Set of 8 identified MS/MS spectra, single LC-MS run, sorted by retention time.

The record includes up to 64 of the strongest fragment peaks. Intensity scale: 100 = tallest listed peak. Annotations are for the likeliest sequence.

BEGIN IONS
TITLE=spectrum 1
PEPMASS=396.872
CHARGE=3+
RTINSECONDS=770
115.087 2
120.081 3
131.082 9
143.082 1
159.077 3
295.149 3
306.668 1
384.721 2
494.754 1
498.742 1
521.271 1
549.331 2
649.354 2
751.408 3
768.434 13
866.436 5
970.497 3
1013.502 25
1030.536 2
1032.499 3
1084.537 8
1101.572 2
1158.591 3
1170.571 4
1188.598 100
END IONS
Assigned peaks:
y5++	306.668
y6	768.434
y6++	384.721
y8	1030.536
y9	1101.572
b2	159.077
y6-NH3	751.408
y7-NH3	866.436
y8-NH3	1013.502
y9-NH3	1084.537
b9-H2O++	498.742
a2	131.082
p	1188.598
imm F	120.081
Candidates, best first: {"SAFDRSHRGR": 0.90}
Explained intensity: 87%
From protein: Katanin-interacting protein (KATNIP, O60303)
Position in protein: 904-913
Protein's organism: Homo sapiens

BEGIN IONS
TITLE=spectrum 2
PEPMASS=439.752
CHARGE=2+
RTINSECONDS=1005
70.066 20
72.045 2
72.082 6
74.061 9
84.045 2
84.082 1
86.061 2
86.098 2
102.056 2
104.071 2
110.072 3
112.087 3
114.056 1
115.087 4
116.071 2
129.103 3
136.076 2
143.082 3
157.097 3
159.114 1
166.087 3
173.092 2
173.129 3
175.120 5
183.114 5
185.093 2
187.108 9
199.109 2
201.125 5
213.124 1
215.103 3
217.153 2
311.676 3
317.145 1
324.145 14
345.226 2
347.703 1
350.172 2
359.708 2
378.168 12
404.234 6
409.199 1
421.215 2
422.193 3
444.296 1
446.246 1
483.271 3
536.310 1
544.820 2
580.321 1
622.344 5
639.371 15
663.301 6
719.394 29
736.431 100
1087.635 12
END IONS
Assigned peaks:
y1	175.120
y6	639.371
y7	736.431
y8++	404.234
b2	143.082
y6-NH3	622.344
y6-NH3++	311.676
y7-NH3	719.394
a2	115.087
imm P	70.066
imm R-NH3	112.087
Candidates, best first: {"AAPPGPRGR": 0.90}
Explained intensity: 57%
From protein: Immunoglobulin superfamily member 8 (IGSF8, Q969P0)
Position in protein: 157-165
Protein's organism: Homo sapiens

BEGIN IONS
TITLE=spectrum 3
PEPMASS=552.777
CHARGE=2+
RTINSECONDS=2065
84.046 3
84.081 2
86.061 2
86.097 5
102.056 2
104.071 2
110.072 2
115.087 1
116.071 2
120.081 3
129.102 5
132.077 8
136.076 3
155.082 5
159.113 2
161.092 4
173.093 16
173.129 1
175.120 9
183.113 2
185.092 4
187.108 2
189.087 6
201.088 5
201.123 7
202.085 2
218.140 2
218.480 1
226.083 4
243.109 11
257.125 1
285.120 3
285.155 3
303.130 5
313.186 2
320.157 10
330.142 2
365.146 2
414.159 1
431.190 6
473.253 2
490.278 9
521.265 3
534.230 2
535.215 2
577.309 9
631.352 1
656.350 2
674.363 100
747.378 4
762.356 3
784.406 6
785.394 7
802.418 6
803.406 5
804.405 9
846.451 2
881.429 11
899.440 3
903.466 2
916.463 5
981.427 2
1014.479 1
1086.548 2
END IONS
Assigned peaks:
y1	175.120
y4	490.278
y5	577.309
y6	674.363
y7	802.418
y8	916.463
b2	189.087
b3	303.130
b4	431.190
y4-NH3	473.253
y6-H2O	656.350
y7-H2O	784.406
y7-NH3	785.394
y8-NH3	899.440
b3-H2O	285.120
b4-NH3	414.159
a2	161.092
int(PS)	185.092
int(NQ)	243.109
int(SNQ)	330.142
imm Q-NH3	84.046
imm F	120.081
Candidates, best first: {"TSNQPSPAFR": 0.99}
Explained intensity: 57%
From protein: Cell cycle progression protein 1 (CCPG1, Q9ULG6)
Position in protein: 167-176
Protein's organism: Homo sapiens

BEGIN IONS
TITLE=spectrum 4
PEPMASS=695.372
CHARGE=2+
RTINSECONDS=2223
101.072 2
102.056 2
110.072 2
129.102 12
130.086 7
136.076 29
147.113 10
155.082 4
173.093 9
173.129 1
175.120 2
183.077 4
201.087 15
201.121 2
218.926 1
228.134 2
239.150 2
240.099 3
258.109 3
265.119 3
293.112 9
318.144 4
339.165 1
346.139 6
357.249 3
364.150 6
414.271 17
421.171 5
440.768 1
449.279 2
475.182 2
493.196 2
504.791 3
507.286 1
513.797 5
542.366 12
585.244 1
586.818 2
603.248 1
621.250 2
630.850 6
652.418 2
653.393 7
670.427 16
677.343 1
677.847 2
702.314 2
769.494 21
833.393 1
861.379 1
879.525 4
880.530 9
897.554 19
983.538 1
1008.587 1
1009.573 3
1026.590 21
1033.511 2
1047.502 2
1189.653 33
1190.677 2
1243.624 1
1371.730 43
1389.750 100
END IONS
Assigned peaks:
y1	147.113
y3	357.249
y4	414.271
y5	542.366
y6	670.427
y7	769.494
y8	897.554
y8++	449.279
y9	1026.590
y9++	513.797
y10	1189.653
y11++	630.850
b2	201.087
b3	364.150
b4	493.196
b5	621.250
b9	1033.511
b11	1243.624
y1-H2O	129.102
y1-NH3	130.086
y6-NH3	653.393
y8-NH3	880.530
y8-NH3++	440.768
y9-H2O	1008.587
y9-NH3	1009.573
y9-H2O++	504.791
y10-NH3++	586.818
b2-H2O	183.077
b3-H2O	346.139
b4-H2O	475.182
b5-H2O	603.248
b6-H2O	702.314
a1	102.056
a2	173.093
int(GP)	155.082
int(QV)	228.134
int(EQ-H2O)	240.099
int(EQ)	258.109
int(YE-CO)	265.119
int(YE)	293.112
int(YEQ)	421.171
imm Q	101.072
imm Y	136.076
Candidates, best first: {"EAYEQVQKGPLK": 0.99}
Explained intensity: 65%
From protein: Protein FAM32A (FAM32A, Q9Y421)
Position in protein: 2-13
Protein's organism: Homo sapiens

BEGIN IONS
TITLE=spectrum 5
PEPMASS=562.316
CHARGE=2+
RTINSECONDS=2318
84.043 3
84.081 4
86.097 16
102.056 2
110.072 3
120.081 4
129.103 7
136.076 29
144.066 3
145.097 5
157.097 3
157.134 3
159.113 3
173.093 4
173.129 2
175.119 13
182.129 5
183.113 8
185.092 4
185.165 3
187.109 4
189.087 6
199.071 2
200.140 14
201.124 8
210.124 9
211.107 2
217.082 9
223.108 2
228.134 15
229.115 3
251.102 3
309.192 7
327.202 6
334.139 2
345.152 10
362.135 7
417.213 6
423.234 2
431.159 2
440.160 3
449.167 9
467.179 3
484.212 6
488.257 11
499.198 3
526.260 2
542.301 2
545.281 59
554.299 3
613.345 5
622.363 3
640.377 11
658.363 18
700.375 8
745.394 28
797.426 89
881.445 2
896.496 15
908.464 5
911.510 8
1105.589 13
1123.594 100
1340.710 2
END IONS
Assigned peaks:
y1	175.119
y5	542.301
y6	613.345
y7	700.375
y8	797.426
y9	896.496
b2	228.134
b3	327.202
b2-H2O	210.124
b2-NH3	211.107
b3-H2O	309.192
a2	200.140
int(PSAAQA)	526.260
imm Q-NH3	84.043
Candidates, best first: {"QVVPSAAQAPR": 0.99}
Explained intensity: 29%
From protein: Rho guanine nucleotide exchange factor 40 (ARHGEF40, Q8TER5)
Position in protein: 108-118
Protein's organism: Homo sapiens
Probable co-eluting peptide: DTYSLGGGGAAR (2+, m/z 562.77): b2 217.082, b4 467.179, y6 488.257, y7 545.281, y8 658.363, y9 745.394, y10 908.464

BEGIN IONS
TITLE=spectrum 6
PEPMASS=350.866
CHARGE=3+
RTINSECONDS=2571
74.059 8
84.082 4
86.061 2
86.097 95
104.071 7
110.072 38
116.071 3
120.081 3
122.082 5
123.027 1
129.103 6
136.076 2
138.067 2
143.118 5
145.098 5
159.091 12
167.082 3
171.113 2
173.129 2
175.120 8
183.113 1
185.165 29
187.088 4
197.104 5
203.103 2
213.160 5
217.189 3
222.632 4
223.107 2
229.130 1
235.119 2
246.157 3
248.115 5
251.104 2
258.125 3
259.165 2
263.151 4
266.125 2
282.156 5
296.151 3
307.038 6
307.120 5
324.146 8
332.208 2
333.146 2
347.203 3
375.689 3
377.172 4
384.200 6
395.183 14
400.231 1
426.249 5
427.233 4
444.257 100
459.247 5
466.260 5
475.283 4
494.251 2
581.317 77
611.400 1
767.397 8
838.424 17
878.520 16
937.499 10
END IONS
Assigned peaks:
y1	175.120
y2	246.157
y3	347.203
y4	444.257
y4++	222.632
y5	581.317
y6	767.397
y6++	384.200
y7	838.424
y8	937.499
b2	213.160
y2-NH3	229.130
y4-H2O	426.249
y4-NH3	427.233
y5-H2O++	282.156
y6-NH3++	375.689
a2	185.165
int(VA-CO)	143.118
int(VA)	171.113
int(HP)	235.119
int(AW)	258.125
int(WH-CO)	296.151
int(WH)	324.146
int(AWH)	395.183
int(VAWH)	494.251
imm T	74.059
imm L/I	86.097
imm H	110.072
imm W	159.091
Candidates, best first: {"IVAWHPTAR": 0.99}
Explained intensity: 79%
From protein: Coronin-1C (CORO1C, Q9ULV4)
Position in protein: 135-143
Protein's organism: Homo sapiens

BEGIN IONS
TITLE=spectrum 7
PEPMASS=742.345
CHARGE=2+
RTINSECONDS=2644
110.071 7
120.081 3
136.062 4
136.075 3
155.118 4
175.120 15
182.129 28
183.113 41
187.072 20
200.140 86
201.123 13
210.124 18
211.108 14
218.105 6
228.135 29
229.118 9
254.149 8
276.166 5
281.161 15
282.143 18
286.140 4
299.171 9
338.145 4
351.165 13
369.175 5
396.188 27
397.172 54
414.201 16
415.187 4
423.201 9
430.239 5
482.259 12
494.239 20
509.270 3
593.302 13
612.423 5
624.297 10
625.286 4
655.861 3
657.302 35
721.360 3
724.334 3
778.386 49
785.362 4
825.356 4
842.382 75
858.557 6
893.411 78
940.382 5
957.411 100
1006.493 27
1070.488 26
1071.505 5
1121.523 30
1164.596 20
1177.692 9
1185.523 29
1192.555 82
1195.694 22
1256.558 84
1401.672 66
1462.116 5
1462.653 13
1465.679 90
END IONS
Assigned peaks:
y1	175.120
y2	276.166
y3	423.201
y4	494.239
y5	657.302
y6	785.362
y7	842.382
y8	957.411
y9	1070.488
y10	1185.523
y11	1256.558
b2	228.135
b3	299.171
b4	414.201
y4-CH4SO	430.239
y5-CH4SO	593.302
y6-CH4SO	721.360
y7-CH4SO	778.386
y7-NH3	825.356
y8-CH4SO	893.411
y8-NH3	940.382
y9-CH4SO	1006.493
y10-CH4SO	1121.523
y11-CH4SO	1192.555
b2-H2O	210.124
b2-NH3	211.108
b3-H2O	281.161
b3-NH3	282.143
b4-H2O	396.188
b4-NH3	397.172
b5-H2O	509.270
b6-H2O	624.297
b6-NH3	625.286
a2	200.140
int(AD)	187.072
int(DI-CO)	201.123
int(DI)	229.118
int(VAD)	286.140
imm Y	136.075
Candidates, best first: {"QVADIDGQYAM(+15.99)TR": 0.99}
Explained intensity: 73%
From protein: Catenin beta-1 (CTNNB1, P35222)
Position in protein: 78-90
Protein's organism: Homo sapiens

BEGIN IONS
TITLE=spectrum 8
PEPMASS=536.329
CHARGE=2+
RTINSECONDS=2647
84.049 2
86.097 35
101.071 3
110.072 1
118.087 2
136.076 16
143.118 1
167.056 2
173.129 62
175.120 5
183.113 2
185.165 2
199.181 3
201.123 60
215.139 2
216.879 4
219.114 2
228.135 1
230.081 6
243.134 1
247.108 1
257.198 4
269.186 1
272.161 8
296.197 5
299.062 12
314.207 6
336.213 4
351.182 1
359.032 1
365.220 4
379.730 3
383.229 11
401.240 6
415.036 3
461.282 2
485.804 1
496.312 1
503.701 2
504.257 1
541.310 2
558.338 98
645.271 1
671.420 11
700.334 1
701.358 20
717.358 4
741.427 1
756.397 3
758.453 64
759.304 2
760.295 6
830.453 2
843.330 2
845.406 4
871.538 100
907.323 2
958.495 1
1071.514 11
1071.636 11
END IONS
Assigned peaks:
y1	175.120
y4	461.282
y5	558.338
y6	671.420
y6++	336.213
y7	758.453
y7++	379.730
y8	871.538
y9++	485.804
b2	201.123
b3	314.207
b4	401.240
y5-NH3	541.310
y7-NH3	741.427
b2-H2O	183.113
b3-H2O	296.197
b4-H2O	383.229
b5-H2O	496.312
a2	173.129
imm L/I	86.097
Candidates, best first: {"TVISLPAKSR": 0.99}
Explained intensity: 75%
From protein: Zinc finger protein 64 (ZFP64, Q9NTW7)
Position in protein: 122-131
Protein's organism: Homo sapiens

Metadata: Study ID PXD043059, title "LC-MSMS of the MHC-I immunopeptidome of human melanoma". This sample is of Homo sapiens origin. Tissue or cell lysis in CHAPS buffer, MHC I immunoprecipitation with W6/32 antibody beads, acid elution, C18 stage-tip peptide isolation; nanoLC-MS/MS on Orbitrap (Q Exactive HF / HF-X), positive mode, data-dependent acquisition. Sample details: extract: MHC class I immunoprecipitated peptides. The spectra come from peptides that were not subjected to protease digestion.